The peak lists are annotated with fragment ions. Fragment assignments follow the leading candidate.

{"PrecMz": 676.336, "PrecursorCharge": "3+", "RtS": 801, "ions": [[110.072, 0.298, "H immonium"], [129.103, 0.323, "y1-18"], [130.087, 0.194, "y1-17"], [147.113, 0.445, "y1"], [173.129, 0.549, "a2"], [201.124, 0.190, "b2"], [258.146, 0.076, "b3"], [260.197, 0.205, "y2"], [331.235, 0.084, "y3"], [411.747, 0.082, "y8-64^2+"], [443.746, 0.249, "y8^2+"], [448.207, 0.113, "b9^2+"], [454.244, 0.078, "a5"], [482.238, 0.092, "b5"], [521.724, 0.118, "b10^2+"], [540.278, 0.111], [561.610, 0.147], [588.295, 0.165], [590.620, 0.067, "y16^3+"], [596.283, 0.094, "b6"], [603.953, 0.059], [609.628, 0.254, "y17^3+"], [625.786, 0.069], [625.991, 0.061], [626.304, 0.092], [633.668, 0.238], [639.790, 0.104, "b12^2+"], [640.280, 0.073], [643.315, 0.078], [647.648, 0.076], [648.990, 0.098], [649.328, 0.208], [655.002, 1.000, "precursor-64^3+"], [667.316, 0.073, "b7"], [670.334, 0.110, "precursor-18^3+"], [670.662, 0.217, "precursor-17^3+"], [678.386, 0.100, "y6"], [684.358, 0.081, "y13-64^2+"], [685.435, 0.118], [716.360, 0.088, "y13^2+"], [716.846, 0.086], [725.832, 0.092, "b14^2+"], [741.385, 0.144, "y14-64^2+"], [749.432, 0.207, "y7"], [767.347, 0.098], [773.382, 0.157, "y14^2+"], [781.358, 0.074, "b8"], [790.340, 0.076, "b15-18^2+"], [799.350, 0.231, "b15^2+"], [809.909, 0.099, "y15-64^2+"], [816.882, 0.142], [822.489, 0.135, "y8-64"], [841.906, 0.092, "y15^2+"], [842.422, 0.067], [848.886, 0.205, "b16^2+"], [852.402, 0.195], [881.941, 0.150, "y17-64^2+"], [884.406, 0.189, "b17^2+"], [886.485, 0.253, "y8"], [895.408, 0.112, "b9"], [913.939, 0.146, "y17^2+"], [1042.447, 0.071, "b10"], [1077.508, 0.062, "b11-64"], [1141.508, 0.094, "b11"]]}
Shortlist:
1) SLGSHNANNM(ox)VHATM(ox)VALK, probability 99%
PTMs: oxidation on M10 and oxidation on M15 | Molecular formula: C83H139N27O28S2 | Backbone bonds with an ion: 17 of 18

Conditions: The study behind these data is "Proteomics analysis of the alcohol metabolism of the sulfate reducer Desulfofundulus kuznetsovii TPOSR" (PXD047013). This sample is of Desulfofundulus sp. TPOSR origin. Sample details: strain: TPOSR (DSM 110707); genome: GCF_011393055.1; material: cells; treatment: lactate (20 mM) as electron donor; time: mid-exponential phase. Protease for the digest: trypsin. Peptides were fragmented with HCD and the spectra were recorded on Orbitrap Exploris 480.